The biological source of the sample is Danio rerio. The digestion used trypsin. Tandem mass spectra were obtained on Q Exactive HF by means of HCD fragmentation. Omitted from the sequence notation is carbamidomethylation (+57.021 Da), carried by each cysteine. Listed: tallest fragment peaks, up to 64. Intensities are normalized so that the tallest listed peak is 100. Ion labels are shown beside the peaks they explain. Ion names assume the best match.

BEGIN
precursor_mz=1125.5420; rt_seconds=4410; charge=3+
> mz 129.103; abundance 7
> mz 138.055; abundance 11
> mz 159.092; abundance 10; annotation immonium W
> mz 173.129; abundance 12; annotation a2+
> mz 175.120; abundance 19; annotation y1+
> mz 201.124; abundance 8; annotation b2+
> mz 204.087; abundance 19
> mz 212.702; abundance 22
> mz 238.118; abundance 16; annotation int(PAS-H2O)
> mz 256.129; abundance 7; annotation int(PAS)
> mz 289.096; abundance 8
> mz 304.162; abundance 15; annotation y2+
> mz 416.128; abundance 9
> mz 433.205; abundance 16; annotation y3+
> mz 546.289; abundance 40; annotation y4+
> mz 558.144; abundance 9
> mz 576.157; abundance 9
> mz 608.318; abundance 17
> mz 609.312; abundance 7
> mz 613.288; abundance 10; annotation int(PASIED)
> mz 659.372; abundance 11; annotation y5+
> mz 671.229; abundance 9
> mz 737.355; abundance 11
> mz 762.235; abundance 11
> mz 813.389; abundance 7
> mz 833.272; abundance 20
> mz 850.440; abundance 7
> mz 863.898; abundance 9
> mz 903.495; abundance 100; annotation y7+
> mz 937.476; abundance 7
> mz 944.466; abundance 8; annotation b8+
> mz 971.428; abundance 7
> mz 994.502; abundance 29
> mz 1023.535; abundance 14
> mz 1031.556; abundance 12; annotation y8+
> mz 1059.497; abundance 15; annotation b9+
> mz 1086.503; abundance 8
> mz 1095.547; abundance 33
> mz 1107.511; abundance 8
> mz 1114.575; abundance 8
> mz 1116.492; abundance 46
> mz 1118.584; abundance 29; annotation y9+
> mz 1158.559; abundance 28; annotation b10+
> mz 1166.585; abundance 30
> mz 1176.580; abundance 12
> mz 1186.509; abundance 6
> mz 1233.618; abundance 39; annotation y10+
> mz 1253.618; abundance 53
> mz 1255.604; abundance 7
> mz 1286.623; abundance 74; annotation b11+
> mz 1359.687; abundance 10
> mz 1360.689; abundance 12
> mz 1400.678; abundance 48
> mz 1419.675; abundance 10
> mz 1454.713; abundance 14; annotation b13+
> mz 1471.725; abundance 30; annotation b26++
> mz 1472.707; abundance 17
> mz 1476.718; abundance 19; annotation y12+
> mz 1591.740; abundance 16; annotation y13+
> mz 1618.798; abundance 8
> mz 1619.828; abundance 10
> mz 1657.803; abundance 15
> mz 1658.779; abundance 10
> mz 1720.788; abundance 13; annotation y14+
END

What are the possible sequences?
TVCIYGHLDVQPASIEDGWDSQPFILEER
Assignment confidence: 99%
Lower-ranked matches: -
Probable second peptide in the scan: QCGSCWAFSATGSLEGQTFR (2+, m/z 1125.49): b2+ (289.10), y5+ (608.32), y6+ (737.36), y7+ (850.44), y8+ (937.48), y9+ (994.50), y10+ (1095.55), y11+ (1166.59), y12+ (1253.62), y13+ (1400.68), y15+ (1657.80)